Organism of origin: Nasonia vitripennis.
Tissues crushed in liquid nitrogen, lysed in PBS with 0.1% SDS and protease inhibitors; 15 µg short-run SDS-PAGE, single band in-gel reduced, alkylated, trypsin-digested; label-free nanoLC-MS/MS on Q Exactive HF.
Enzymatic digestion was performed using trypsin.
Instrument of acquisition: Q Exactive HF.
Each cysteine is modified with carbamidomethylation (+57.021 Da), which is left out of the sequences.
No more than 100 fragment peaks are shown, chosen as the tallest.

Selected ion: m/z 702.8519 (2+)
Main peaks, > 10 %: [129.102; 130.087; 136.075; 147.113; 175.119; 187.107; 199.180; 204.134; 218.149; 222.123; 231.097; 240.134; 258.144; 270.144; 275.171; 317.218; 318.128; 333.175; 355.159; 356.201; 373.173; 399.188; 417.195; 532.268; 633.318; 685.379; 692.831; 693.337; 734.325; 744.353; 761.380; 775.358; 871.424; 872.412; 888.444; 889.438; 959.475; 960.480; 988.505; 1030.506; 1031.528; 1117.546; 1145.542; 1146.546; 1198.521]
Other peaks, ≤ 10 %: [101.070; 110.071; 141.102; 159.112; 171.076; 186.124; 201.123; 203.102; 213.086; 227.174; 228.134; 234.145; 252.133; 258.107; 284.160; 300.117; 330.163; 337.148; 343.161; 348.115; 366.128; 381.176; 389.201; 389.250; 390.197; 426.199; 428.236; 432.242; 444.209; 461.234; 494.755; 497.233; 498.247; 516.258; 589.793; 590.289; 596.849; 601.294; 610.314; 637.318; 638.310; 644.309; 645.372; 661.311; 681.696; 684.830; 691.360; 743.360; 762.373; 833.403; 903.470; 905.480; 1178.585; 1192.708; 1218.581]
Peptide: VSTEVQQTAQDAK
Confidence in the match: 0.99
Mods: none | Elemental formula: C57H97N17O24 | Theoretical neutral mass: 1403.6892 Da | Share of listed intensity explained: 43% | Backbone bonds with an ion: 11 of 12 | Measured neutral mass: 1403.689 Da
Fragment matches: imm(Q) 101.07 | y1-H2O 129.10 | y1-NH3 130.09 | y1 147.11 | a2 159.11 | b2 187.11 | y2-NH3 201.12 | y2 218.15 | b3-H2O 270.14 | internal STE-H2O 300.12 | internal STE 318.13 | internal TEV 330.16 | y3 333.18 | a4 389.20 | b4-H2O 399.19 | b4 417.20 | y4-NH3 444.21 | y4 461.23 | y9++ 494.76 | b5-H2O 498.25 | b5 516.26 | y5 532.27 | y11-NH3++ 601.29 | y6 633.32 | y12-H2O++ 644.31 | y7-H2O 743.36 | y7-NH3 744.35 | y7 761.38 | y8-H2O 871.42 | y8-NH3 872.41 | y8 889.44 | y9 988.51 | y10 1117.55 | y11 1218.58